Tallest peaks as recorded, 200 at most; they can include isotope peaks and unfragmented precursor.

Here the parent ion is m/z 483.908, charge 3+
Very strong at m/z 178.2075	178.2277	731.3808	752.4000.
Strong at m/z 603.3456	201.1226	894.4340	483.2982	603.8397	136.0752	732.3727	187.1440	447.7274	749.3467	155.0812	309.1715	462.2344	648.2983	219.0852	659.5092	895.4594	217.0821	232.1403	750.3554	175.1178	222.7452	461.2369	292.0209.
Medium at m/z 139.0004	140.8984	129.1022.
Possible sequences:
* EAQQVYGGK(gg)EAR 0.90
Chemical formula: C60H96N20O22 | Intensity explained: 21% | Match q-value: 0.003 | Protein match: Prostaglandin E synthase 2 (PTGES2, Q9H7Z7)
Peaks accounted for: 175.12 y1; 309.17 y4(2+); 731.38 y6; 894.43 y7; 447.73 y7(2+); 136.08 imm. Y

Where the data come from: Sample: Homo sapiens. The peptides result from digestion with trypsin. Instrument = Orbitrap Fusion Lumos; fragmentation = HCD.